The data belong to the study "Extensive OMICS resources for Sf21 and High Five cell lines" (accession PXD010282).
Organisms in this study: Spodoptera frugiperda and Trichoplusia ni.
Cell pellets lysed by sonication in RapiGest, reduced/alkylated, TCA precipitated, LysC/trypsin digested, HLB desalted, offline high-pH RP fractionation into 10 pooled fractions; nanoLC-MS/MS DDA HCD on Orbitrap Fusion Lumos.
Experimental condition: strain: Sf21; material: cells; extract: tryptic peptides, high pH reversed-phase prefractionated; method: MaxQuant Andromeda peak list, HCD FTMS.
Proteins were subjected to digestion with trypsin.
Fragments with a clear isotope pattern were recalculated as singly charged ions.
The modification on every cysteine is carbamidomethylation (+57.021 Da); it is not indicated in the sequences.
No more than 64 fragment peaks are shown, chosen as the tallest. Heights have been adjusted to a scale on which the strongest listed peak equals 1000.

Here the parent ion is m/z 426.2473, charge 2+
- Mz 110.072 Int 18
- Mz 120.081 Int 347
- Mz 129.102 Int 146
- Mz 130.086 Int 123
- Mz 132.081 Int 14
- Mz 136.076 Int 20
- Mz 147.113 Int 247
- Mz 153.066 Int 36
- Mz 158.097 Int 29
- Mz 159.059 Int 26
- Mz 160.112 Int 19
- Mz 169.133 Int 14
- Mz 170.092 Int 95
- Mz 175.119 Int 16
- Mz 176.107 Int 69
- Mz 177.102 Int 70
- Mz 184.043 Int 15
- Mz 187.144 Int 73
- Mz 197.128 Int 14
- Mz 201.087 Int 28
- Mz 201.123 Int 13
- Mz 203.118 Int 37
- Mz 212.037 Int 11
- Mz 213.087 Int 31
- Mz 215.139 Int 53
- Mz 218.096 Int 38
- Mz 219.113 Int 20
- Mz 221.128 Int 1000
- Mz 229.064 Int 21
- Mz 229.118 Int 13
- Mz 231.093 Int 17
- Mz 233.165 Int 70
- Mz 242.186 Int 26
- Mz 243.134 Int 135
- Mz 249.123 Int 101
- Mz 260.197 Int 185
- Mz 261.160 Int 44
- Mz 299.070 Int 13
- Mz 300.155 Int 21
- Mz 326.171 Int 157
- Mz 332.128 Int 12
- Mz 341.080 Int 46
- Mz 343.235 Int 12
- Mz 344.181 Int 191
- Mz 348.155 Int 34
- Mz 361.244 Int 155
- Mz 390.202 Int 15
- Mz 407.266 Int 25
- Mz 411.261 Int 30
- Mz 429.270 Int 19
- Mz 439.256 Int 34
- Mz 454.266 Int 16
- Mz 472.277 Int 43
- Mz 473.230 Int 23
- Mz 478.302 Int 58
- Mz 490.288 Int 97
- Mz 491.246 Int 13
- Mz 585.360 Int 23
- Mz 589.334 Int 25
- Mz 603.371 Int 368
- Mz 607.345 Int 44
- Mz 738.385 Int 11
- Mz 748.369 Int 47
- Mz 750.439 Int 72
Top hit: TFLETIK - 0.99
Mass error: +0.0 ppm | Backbone bonds with an ion: 6 of 6 | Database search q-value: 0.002 | Measured neutral mass: 850.480 Da | Stretches of unproven order: none
Interpreted peaks: y1 +K at 147.113, y2 +I at 260.197, y3 +T at 361.244, y4 +E at 490.288, y5 +L at 603.371, y6 +F at 750.439, b2 +TF at 249.123, b4 +LE at 491.246, y1-H2O at 129.102, y1-NH3 at 130.086, y2-H2O at 242.186, y3-H2O at 343.235, y4-H2O at 472.277, y5-H2O at 585.360, a2 at 221.128, internal TI-CO at 187.144, internal TI-H2O at 197.128, internal TI at 215.139, internal FL-CO at 233.165, internal LE at 243.134, internal FL at 261.160, internal LET-H2O at 326.171, internal LET at 344.181, internal FLE at 390.202, Imm-F at 120.081